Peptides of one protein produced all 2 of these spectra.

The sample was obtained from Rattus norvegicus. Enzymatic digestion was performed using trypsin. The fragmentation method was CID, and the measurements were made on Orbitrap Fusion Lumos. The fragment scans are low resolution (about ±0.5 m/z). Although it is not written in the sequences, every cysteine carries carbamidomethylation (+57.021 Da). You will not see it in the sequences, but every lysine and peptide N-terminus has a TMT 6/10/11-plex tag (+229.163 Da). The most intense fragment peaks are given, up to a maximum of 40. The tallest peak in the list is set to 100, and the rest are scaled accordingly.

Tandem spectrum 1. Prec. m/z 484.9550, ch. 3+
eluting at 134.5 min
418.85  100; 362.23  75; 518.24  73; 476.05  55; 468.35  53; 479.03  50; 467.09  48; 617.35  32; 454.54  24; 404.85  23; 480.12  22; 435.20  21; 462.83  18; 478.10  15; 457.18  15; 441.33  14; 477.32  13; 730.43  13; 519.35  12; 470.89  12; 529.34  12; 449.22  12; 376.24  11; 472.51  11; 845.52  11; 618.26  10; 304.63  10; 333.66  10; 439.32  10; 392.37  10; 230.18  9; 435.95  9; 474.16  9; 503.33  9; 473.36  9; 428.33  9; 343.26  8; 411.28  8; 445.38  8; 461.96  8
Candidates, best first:
* LHQDLVVFPR (99%)
Fragment assignments: 304.63 b3^2 | 343.26 b1 | 362.23 b4^2 | 418.85 b5^2 | 468.35 b6^2 | 479.03 parent-H2O^3 | 518.24 y4 | 519.35 y4 13C | 617.35 y5 | 618.26 y5 13C | 730.43 y6 | 845.52 y7

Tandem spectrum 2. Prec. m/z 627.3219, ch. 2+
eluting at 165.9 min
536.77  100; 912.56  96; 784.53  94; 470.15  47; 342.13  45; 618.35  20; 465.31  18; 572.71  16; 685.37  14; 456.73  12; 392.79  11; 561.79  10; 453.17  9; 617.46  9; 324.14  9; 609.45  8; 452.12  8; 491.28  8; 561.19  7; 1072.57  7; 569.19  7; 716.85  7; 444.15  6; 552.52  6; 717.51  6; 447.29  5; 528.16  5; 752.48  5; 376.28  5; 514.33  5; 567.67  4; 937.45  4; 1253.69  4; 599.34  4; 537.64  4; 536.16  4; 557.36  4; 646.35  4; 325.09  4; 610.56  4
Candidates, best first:
* VGADLVQCY (99%)
Fragment assignments: 324.14 y2-H2O | 342.13 y2 | 452.12 y3-H2O | 453.17 y3-NH3 | 470.15 y3 | 569.19 y4 | 618.35 parent-H2O^2 | 685.37 b5 | 784.53 b6 | 912.56 b7 | 1072.57 b8

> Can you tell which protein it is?
Complement factor H (Cfh, Q91YB6).

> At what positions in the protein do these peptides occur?
LHQDLVVFPR (574-583), VGADLVQCY (603-611).

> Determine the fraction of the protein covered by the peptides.
Covered: 19 of 1236 residues = 2%.